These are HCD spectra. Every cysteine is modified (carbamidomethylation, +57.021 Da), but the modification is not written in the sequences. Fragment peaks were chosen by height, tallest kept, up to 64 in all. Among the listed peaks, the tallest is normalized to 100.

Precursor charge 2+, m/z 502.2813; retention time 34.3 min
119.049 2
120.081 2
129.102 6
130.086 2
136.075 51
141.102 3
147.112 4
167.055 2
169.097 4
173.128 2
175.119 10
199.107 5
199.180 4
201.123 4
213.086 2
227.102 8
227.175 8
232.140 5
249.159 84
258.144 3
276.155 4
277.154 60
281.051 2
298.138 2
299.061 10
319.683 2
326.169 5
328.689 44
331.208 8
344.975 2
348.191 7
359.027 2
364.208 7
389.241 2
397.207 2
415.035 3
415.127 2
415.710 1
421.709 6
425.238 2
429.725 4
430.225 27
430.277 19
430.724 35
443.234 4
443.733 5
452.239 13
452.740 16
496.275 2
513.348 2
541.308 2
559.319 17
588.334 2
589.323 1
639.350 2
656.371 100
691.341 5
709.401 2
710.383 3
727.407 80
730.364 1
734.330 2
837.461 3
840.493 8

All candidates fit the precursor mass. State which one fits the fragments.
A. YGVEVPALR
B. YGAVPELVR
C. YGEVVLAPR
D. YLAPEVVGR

Answer: D (YLAPEVVGR).

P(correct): 99%
Matched peaks: y1 = 175.119 | y2 = 232.140 | y3 = 331.208 | y4 = 430.277 | y5 = 559.319 | y6 = 656.371 | y6++ = 328.689 | y7 = 727.407 | y7++ = 364.208 | y8 = 840.493 | b2 = 277.154 | b3 = 348.191 | y5-H2O = 541.308 | y6-NH3 = 639.350 | y6-H2O++ = 319.683 | y7-H2O = 709.401 | y7-NH3 = 710.383 | a2 = 249.159 | int AP-CO = 141.102 | int AP = 169.097 | int PE-CO = 199.107 | int PE = 227.102 | int APE = 298.138 | int PEV = 326.169 | int APEV = 397.207 | int PEVV = 425.238 | immonium Y = 136.075